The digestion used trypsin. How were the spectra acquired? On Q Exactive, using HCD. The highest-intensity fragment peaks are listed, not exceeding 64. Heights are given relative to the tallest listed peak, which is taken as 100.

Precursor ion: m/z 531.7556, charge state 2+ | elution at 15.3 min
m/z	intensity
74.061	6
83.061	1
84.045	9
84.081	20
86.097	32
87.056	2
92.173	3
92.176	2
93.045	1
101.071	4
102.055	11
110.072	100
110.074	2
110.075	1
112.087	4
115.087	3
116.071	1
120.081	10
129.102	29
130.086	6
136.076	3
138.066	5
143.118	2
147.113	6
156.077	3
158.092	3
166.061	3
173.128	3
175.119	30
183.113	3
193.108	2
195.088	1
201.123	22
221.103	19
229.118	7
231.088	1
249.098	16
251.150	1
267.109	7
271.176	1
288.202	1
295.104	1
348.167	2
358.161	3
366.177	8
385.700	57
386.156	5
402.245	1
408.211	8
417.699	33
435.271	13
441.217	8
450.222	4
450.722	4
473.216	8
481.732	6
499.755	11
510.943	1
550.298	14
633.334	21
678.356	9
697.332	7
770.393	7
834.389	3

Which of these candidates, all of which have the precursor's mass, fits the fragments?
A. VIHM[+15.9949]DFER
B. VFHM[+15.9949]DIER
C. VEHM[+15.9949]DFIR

(C)
Series b and y, matched ions: 1 for A, 1 for B and 9 for C.

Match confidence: 0.99
Fragment ions:
m/z 110.072: imm H
m/z 385.700: y6-CH4SO++
m/z 417.699: y6++
m/z 86.097: imm L/I
m/z 175.119: y1+
m/z 201.123: a2+
m/z 633.334: y5-CH4SO+
m/z 249.098: int EH-H2O
m/z 550.298: y4+
m/z 435.271: y3+
m/z 102.055: imm E
m/z 499.755: p-CH4SO++
m/z 120.081: imm F
m/z 84.045: imm E-H2O
m/z 473.216: y7-H2O++
m/z 366.177: b3+
m/z 697.332: y5+
m/z 229.118: b2+
m/z 267.109: int EH
m/z 770.393: y6-CH4SO+
m/z 112.087: imm R-NH3
m/z 158.092: y1-NH3+
m/z 834.389: y6+
m/z 348.167: b3-H2O+
m/z 288.202: y2+
m/z 271.176: y2-NH3+